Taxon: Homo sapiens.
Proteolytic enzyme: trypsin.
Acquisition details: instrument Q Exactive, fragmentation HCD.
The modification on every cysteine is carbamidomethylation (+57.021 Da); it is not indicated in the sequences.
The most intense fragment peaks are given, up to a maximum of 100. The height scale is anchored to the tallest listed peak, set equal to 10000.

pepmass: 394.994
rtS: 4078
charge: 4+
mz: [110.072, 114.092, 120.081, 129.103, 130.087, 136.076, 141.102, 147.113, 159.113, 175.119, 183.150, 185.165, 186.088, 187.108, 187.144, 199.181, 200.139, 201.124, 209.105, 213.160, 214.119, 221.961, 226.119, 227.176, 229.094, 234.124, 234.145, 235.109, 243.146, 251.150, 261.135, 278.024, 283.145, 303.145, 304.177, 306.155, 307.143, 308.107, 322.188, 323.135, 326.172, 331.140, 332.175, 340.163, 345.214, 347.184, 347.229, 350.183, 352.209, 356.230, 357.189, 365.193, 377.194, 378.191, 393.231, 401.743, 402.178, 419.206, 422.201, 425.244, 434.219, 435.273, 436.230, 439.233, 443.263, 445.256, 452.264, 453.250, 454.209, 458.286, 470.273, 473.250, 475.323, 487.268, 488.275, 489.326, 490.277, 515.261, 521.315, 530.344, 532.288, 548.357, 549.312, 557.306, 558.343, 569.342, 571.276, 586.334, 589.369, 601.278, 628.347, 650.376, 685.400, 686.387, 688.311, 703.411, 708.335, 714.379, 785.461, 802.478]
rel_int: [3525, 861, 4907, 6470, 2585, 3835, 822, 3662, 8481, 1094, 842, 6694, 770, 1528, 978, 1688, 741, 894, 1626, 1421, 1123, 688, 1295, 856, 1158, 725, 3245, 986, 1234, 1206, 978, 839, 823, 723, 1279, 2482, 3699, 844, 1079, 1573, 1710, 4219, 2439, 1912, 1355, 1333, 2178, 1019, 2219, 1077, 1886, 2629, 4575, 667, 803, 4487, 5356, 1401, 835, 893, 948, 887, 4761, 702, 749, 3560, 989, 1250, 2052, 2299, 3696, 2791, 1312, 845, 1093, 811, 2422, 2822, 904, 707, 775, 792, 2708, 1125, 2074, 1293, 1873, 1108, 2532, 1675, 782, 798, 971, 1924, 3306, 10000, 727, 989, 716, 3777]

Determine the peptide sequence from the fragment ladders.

The precursor at m/z 394.994 with charge 4+ has a neutral mass of 1575.947 Da.

The y ladder begins at 19.018 (water plus a proton) and is read from the C-terminus:
y1 147.113: +128.095 = K
y2 234.145: +87.032 = S
y3 347.229: +113.084 = L/I
y4 475.323: +128.094 = K
y5 589.369: +114.046 = N
y6 703.411: +114.042 = N
y7 802.478: +99.067 = V
From the final y ion to the full peptide (MH+): 774.48 = a gap, left open

In the b series, reading runs from the N-terminus and begins at a proton (1.007):
b ion 365.193: +364.186 = a gap, left open
b ion 436.230: +71.037 = A
b ion 549.312: +113.082 = L/I

From b 549.312, y 802.478 and the neutral mass: 226.17 = a gap consistent with L/I + L/I

What the steps support is [364.186]AL[226.17]VNNKLSK; they leave the rest open. Any L could be I.

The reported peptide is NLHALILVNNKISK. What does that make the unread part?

- NLH: calculated 364.186, observed 364.186
- IL: calculated 226.168, observed 226.17
Whole peptide: calculated 1575.946 Da, measured 1575.947.

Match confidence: 99%
Peaks accounted for:
110.072: H immonium
129.103: y1-18
130.087: y1-17
147.113: y1
159.113: y4^3
200.139: a2
234.145: y2
322.188: internal LHA
347.184: b3-18
347.229: y3
352.209: y6^2
356.230: internal NKI
357.189: internal NNK
365.193: b3
393.231: y7-17^2
401.743: y7^2
419.206: b4-17
435.273: internal LHAL
436.230: b4
443.263: internal NKIS
458.286: y8^2
470.273: internal NNKI
475.323: y4
532.288: b5-17
549.312: b5
589.369: y5
685.400: y6-18
686.387: y6-17
703.411: y6
802.478: y7